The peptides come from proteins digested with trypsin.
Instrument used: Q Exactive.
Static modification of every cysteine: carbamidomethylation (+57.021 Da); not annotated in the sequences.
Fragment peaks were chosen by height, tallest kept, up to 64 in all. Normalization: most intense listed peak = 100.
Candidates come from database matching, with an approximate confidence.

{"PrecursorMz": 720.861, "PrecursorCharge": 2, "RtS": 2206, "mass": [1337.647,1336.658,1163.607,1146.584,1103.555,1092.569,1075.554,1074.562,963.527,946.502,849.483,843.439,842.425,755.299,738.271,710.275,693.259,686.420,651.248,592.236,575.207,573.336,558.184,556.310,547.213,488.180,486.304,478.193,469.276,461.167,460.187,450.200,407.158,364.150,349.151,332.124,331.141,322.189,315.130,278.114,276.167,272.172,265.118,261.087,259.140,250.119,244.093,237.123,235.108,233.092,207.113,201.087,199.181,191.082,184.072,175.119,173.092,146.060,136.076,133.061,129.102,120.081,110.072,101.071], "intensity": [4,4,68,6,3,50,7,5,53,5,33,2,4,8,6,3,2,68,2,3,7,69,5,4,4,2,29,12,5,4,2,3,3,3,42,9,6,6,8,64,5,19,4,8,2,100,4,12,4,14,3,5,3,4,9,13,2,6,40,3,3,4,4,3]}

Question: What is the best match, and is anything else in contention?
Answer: NYAENYISPITR (0.99)

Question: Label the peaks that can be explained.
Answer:
175.12,y1 +R
276.17,y2 +T
486.30,y4 +PI
573.34,y5 +S
686.42,y6 +I
849.48,y7 +Y
963.53,y8 +N
1092.57,y9 +E
1163.61,y10 +A
278.11,b2 +NY
349.15,b3 +A
478.19,b4 +E
592.24,b5 +N
755.30,b6 +Y
259.14,y2-NH3
469.28,y4-NH3
556.31,y5-NH3
946.50,y8-NH3
1074.56,y9-H2O
1146.58,y10-NH3
261.09,b2-NH3
331.14,b3-H2O
332.12,b3-NH3
460.19,b4-H2O
461.17,b4-NH3
575.21,b5-NH3
738.27,b6-NH3
250.12,a2
450.20,a4
173.09,int. AE-CO
201.09,int. AE
207.11,int. YA-CO
235.11,int. YA
244.09,int. EN
315.13,int. AEN
364.15,int. YAE
407.16,int. ENY
136.08,imm. Y

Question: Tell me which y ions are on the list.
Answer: y1, y2, y4, y5, y6, y7, y8, y9 and y10.

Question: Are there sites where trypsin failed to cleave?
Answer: No missed sites.